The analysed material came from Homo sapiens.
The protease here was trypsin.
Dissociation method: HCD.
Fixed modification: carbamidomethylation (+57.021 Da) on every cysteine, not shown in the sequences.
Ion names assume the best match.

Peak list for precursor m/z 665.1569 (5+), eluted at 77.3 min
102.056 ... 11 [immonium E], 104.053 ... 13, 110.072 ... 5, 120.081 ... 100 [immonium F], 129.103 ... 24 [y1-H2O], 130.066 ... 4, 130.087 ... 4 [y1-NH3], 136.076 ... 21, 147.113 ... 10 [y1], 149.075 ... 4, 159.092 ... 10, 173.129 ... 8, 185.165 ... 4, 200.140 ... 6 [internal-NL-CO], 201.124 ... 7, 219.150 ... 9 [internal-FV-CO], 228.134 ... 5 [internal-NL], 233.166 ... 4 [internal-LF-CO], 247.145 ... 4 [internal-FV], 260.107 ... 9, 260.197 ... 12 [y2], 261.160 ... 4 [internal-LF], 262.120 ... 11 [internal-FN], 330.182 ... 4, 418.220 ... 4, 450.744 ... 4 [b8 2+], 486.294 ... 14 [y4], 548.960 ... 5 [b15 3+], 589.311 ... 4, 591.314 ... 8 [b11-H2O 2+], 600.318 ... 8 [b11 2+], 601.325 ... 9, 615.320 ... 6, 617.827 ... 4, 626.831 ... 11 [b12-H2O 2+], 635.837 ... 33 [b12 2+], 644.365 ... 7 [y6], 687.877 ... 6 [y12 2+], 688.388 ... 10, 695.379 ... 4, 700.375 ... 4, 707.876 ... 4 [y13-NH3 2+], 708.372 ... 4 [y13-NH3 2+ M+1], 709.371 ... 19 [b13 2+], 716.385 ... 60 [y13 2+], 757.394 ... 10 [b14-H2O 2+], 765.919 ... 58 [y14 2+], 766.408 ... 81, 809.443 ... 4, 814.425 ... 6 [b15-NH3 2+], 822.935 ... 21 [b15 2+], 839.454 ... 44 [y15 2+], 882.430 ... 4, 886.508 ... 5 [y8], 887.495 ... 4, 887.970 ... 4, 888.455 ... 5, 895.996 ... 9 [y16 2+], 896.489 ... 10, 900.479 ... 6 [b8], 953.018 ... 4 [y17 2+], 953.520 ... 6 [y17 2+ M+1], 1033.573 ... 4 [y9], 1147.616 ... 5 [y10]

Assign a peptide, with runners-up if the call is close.
1) KQKVEGTEPTTAFNLFVGNLNFNKSAPELK (prob. 99%)

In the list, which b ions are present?
b8, b11, b12, b13 and b15.

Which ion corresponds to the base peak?
Identity of m/z 120.081: immonium F - the immonium ion of phenylalanine.